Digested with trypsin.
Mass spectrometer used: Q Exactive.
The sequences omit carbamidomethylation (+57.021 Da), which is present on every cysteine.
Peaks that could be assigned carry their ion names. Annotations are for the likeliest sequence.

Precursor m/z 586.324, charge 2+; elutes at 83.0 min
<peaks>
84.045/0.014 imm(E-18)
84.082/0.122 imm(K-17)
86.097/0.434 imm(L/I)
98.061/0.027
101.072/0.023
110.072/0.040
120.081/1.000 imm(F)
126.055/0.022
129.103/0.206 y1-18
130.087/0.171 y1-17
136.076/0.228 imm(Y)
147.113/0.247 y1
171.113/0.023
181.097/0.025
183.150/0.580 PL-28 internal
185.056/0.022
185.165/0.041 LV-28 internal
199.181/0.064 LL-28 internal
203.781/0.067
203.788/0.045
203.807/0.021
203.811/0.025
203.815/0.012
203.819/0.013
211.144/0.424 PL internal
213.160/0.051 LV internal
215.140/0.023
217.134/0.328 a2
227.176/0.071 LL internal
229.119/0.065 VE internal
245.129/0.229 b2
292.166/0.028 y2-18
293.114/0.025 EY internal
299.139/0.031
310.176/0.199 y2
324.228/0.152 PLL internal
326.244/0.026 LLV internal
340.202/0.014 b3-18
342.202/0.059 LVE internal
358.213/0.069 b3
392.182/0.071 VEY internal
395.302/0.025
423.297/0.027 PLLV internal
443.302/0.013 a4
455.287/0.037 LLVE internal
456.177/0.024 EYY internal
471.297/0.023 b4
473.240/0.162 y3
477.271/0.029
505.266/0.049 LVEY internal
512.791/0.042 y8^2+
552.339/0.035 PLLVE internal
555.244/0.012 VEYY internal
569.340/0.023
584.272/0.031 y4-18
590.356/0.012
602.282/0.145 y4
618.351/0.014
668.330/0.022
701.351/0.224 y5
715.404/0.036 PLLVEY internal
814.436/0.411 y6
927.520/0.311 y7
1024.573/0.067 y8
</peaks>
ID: FPLLVEYYK
Estimated confidence: almost certain, 99%
Also possible: n/a
Mods: none; Chemical formula: C60H86N10O14; Calculated monoisotopic mass: 1170.6325 Da; Matched intensity: 92%; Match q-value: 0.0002; Residues the ladder does not order: none